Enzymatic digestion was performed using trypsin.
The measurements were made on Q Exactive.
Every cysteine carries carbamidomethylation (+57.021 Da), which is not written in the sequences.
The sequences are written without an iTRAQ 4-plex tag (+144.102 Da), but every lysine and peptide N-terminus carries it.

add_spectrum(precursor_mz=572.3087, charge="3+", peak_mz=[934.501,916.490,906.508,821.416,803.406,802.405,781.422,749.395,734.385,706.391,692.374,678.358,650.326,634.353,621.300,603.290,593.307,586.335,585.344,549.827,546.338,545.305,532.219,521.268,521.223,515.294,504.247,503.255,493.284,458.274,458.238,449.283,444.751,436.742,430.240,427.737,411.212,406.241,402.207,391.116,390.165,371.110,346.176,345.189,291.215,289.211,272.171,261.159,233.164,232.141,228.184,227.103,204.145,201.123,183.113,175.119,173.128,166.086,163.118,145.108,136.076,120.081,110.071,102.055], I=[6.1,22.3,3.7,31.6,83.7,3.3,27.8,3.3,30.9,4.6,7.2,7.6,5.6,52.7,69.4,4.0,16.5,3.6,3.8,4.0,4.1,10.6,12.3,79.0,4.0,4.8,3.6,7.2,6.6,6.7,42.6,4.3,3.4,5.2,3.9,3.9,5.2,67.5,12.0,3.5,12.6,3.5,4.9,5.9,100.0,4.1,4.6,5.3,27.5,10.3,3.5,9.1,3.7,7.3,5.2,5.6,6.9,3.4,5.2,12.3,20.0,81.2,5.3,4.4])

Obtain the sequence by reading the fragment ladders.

The neutral mass of the precursor (m/z 572.3087, 3+) is 1713.904 Da.

Reading the y ions from the C-terminus, with water plus a proton (19.018) as the start:
y1 291.215: +272.197 = K(+144.10)
y2 406.241: +115.026 = D
y3 521.268: +115.027 = D
y4 634.353: +113.085 = L/I
y5 781.422: +147.069 = F
Difference between MH+ and the last y ion: 933.49 = an unassigned stretch

The b series goes from the N-terminus, and its starting value is a proton (1.007):
b1 232.141: +231.134 = S with the terminal +144.10
b3 458.238: +226.097 = tentatively E + P, order unknown
b4 621.300: +163.062 = Y
b5 734.385: +113.085 = L/I
b6 821.416: +87.031 = S
b7 934.501: +113.085 = L/I

Combined: S[gap 226.097]YLSLFLDDK. These steps give only the mass of each gap. L stands for leucine or isoleucine, which have the same mass.

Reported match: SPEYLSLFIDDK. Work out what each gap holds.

226.097 Da is PE, whose residues add up to 226.095.
The whole peptide comes to 1713.907 Da, against 1713.904 measured.

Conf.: 0.99
Annotation: 102.055 [immonium E], 120.081 [immonium F], 136.076 [immonium Y], 145.108 [intact tag], 173.128 [internal LS-CO], 183.113 [internal LS-H2O], 201.123 [internal LS], 204.145 [a1], 227.103 [internal PE], 232.141 [b1], 233.164 [internal LF-CO], 261.159 [internal LF], 291.215 [y1], 390.165 [internal PEY], 406.241 [y2], 430.240 [a3], 458.238 [b3], 503.255 [y3-H2O], 504.247 [y3-NH3], 521.268 [y3], 593.307 [a4], 603.290 [b4-H2O], 621.300 [b4], 634.353 [y4], 706.391 [a5], 734.385 [b5], 781.422 [y5], 803.406 [b6-H2O], 821.416 [b6], 906.508 [a7], 916.490 [b7-H2O], 934.501 [b7]